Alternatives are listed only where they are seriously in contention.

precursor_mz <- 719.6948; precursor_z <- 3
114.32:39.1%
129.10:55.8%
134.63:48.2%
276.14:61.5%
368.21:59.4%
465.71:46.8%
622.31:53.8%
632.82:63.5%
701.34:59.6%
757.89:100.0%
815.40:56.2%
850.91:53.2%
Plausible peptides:
* LSGAQADLHIEDGDSIRFGR (prob. 0.90)
Elemental formula: C91H145N29O32; Calculated mass: 2156.0610 Da; Error: +0.7 ppm; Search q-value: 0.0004
Peak labels: 368.21 -> y6++, 632.82 -> y11++, 701.34 -> y12++, 757.89 -> y13++, 815.40 -> y14++, 850.91 -> y15++

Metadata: organism=Homo sapiens. Sample details: run type: fraction series; material: kidney cortex biopsy, pooled; fraction: gel slice 19. Protease for the digest: trypsin. The spectra were recorded on Q Exactive HF.